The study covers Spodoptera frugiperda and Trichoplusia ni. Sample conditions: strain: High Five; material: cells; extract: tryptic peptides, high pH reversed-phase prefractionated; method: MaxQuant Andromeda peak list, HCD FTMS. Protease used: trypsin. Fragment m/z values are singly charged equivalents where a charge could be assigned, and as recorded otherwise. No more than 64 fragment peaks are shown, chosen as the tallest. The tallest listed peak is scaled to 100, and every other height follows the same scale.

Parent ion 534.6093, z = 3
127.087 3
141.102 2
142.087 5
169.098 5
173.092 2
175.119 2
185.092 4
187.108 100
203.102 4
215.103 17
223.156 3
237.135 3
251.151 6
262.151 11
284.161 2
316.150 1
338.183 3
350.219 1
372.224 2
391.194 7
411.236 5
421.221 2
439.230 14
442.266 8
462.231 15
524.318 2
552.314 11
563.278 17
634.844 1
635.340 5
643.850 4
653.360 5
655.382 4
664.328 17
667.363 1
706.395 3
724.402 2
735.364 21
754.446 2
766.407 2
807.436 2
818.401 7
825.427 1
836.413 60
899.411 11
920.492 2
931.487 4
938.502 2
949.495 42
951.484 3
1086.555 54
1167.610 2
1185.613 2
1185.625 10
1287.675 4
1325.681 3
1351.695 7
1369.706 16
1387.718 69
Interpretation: DVTTVHLTATTAESR, probability 0.99
Modified residues: none
Molecular formula: C66H112N20O26
Error: +0.3 ppm
Matched intensity: 83%
Bonds covered: 13 of 14
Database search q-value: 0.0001
Species: Trichoplusia ni
Stretches of unproven order: D1-V2
Annotated peaks: a2+ 187.108, y13+ 1387.718, y8+ 836.413, y10+ 1086.555, y9+ 949.495, y7+ 735.364, b2+ 215.103, y5+ 563.278, y6+ 664.328, y13-H2O+ 1369.706, y4+ 462.231, internal TTVH 439.230, y2+ 262.151, y11+ 1185.625, y3+ 391.194, y8-H2O+ 818.401, internal HL 251.151, y9-H2O+ 931.487, internal TT 203.102, internal TT-H2O 185.092, internal VH 237.135, internal TVH 338.183, internal HL-CO 223.156, y1+ 175.119, internal TA 173.092, b9-H2O+ 920.492, b7+ 766.407, b9+ 938.502, y11-H2O+ 1167.610, b3+ 316.150, internal VHL 350.219